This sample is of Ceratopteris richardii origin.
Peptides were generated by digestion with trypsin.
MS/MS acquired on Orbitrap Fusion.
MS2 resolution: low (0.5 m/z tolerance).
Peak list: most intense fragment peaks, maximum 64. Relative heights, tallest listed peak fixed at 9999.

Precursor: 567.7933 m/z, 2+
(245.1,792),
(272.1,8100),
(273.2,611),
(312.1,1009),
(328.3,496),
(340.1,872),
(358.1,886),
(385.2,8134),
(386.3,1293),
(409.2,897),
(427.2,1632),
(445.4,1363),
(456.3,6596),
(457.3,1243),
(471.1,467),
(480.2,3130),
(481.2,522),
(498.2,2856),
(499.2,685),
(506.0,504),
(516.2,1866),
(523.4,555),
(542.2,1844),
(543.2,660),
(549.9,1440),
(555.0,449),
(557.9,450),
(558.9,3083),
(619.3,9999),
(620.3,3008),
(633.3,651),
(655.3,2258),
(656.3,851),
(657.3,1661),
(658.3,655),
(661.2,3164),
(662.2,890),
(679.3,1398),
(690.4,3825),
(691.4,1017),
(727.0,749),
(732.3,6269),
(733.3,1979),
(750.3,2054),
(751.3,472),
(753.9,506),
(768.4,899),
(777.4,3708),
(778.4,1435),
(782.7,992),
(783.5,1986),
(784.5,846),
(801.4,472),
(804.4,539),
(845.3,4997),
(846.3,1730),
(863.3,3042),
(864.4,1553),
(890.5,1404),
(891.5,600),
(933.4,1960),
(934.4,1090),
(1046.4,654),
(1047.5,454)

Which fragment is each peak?
272.1,y2+
385.2,y3+
456.3,y4+
619.3,y5+
690.4,y6+
777.4,y7+
890.5,y8+
245.1,b2+
358.1,b3+
516.2,b5+
679.3,b6+
750.3,b7+
863.3,b8+
340.1,b3-H2O+
427.2,b4-H2O+
498.2,b5-H2O+
661.2,b6-H2O+
732.3,b7-H2O+
558.9,precursor-H2O++
386.3,y3+ M+1
457.3,y4+ M+1
620.3,y5+ M+1
662.2,b6-H2O+ M+1
691.4,y6+ M+1
733.3,b7-H2O+ M+1
751.3,b7+ M+1
778.4,y7+ M+1
864.4,b8+ M+1
891.5,y8+ M+1

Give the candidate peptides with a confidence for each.
EDLSAYALPR (confident)

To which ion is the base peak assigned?
The ion y5+ accounts for m/z 619.3: the last 5 residues (YALPR), charge 1+.

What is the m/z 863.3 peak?
The annotation at m/z 863.3 is b8+, which stands for the first 8 residues (EDLSAYAL), charge 1+.